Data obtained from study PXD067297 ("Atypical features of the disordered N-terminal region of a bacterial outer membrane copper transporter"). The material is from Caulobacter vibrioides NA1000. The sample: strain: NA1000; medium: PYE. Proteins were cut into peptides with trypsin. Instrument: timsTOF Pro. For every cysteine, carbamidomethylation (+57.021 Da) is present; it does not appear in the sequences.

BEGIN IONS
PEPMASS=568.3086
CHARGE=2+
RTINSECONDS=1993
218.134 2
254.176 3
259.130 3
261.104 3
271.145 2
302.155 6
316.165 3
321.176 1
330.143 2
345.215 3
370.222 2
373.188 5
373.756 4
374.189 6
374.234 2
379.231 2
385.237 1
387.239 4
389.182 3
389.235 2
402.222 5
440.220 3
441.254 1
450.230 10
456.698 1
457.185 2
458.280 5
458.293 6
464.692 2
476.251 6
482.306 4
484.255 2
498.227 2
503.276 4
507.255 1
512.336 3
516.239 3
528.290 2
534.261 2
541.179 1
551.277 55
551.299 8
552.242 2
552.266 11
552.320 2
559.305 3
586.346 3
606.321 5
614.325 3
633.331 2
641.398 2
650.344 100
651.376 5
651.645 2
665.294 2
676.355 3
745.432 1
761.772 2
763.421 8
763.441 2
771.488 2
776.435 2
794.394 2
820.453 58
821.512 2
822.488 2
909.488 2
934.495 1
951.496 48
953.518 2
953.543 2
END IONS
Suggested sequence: ALMGLVTSSTR [0.99]
Modifications: none | Precursor mass error: -3.6 ppm | Share of listed intensity explained: 65% | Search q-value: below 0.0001 | Taxon: Caulobacter vibrioides | Observed mass: 1134.603 Da | Cleavage: one end was not made by the enzyme | Stretches of unproven order: A1-L2, S8-R11
Fragment annotation:
302.155  int LMG
316.165  b3+
373.188  b4+
402.222  y8-NH3++
450.230  y4+
476.251  y9++
534.261  y5-NH3+
551.277  y5+
559.305  p-H2O++
633.331  y6-NH3+
650.344  y6+
745.432  y7-H2O+
763.441  y7+
820.453  y8+
951.496  y9+